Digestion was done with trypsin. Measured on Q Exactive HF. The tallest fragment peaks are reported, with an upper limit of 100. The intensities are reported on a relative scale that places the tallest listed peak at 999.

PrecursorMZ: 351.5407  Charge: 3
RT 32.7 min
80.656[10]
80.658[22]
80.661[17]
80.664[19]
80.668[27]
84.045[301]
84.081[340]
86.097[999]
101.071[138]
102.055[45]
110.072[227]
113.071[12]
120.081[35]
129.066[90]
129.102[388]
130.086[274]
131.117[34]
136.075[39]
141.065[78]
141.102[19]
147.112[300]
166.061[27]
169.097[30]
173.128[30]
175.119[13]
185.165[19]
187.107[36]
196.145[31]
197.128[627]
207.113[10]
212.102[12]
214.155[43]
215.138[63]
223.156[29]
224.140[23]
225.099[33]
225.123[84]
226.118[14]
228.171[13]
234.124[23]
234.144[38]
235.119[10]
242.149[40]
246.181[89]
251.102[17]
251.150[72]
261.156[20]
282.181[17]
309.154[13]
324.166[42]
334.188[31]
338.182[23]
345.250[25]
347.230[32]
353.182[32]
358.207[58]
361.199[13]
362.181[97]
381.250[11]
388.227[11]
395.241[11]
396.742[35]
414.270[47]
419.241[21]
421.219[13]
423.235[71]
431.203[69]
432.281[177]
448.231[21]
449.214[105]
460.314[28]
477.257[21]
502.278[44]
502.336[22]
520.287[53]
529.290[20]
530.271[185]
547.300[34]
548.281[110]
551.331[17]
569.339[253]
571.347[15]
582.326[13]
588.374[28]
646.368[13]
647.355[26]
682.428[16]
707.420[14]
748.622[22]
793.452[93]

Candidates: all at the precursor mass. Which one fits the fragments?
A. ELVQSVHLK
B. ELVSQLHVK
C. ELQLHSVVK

It is C, ELQLHSVVK. Match counts for b and y ions: 1 for A, 2 for B and 7 for C.

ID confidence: high, 99%
Peak labels: y1 147.112, y2 246.181, y3 345.250, y3++ 173.128, y4 432.281, y5 569.339, y6 682.428, y1-H2O 129.102, y1-NH3 130.086, y2-H2O 228.171, y4-H2O 414.270, y5-H2O 551.331, y7-NH3 793.452, y7-H2O++ 396.742, b2-H2O 225.123, b3-H2O 353.182, a1 102.055, a2 215.138, internal-SV-H2O 169.097, internal-SV 187.107, internal-LQ-CO 214.155, internal-LH-CO 223.156, internal-HS 225.099, internal-LQ 242.149, internal-LH 251.150, internal-HSV 324.166, internal-LHS 338.182, internal-HSVV 423.235, immonium E-H2O 84.045, immonium K-NH3 84.081, immonium L/I 86.097, immonium Q 101.071, immonium H 110.072